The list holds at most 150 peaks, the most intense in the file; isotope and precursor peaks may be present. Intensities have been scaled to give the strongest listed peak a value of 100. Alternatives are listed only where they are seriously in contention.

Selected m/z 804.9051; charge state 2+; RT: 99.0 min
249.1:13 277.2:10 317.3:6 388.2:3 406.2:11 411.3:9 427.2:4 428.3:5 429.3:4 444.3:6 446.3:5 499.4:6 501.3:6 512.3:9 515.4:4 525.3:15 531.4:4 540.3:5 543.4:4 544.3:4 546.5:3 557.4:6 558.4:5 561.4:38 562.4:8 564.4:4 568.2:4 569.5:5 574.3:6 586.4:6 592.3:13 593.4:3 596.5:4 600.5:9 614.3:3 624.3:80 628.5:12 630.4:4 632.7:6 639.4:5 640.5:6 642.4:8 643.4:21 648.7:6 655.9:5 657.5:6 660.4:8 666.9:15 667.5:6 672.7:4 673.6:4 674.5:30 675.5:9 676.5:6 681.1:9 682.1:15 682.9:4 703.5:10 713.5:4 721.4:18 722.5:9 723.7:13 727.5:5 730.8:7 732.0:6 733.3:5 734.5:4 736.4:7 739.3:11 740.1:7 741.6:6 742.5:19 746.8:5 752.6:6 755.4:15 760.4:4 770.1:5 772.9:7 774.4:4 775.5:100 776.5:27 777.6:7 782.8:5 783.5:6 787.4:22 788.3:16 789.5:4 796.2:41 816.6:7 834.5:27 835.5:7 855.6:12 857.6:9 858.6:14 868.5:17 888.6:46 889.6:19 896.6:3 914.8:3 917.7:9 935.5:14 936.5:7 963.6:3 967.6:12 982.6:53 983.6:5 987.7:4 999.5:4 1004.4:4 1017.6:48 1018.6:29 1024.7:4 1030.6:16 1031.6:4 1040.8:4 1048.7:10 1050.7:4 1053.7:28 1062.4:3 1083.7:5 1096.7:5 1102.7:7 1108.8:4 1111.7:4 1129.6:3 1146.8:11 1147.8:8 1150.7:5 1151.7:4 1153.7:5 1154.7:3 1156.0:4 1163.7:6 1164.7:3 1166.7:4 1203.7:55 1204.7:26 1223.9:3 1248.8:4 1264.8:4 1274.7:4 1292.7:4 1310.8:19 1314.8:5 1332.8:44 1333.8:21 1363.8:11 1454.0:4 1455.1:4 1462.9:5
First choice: YLEGEEITIDE[Carbamidomethyl]LK (confidence 65%); alternatively another sequence or form (confidence 35%)
Observed mass: 1607.796 Da
Ions assigned: 249.1 a2 | 277.2 b2 | 406.2 b3 | 446.3 y3 | 543.4 y4-H2O | 561.4 y4 | 562.4 y4 iso1 | 564.4 a5 | 574.3 b5-H2O | 592.3 b5 | 593.4 b5 iso1 | 666.9 y11++ | 674.5 y5 | 675.5 y5 iso1 | 721.4 b6 | 722.5 b6 iso1 | 723.7 y12++ | 775.5 y6 | 776.5 y6 iso1 | 796.2 precursor-H2O++ | 834.5 b7 | 835.5 b7 iso1 | 888.6 y7 | 889.6 y7 iso1 | 935.5 b8 | 936.5 b8 iso1 | 1017.6 y8 | 1018.6 y8 iso1 | 1030.6 b9-H2O | 1031.6 b9-H2O iso1 | 1048.7 b9 | 1129.6 y9-NH3 | 1146.8 y9 | 1147.8 y9 iso1 | 1163.7 b10 | 1164.7 b10 iso1 | 1203.7 y10 | 1204.7 y10 iso1 | 1314.8 y11-H2O | 1332.8 y11 | 1333.8 y11 iso1 | 1462.9 b12

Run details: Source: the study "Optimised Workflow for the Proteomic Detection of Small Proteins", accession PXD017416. Organism(s): Bacillus subtilis subsp. subtilis str. 168. It compares small protein enrichment on small-pore solid phase material, alternative proteases to trypsin (Lys-C, Arg-C, chymotrypsin) and a proteogenomic search database, and applies the protocol to cells grown under 14 conditions. The proteins underwent trypsin digestion. Fragmentation: CID. Low-resolution MS/MS; allow 0.5 m/z on fragment masses.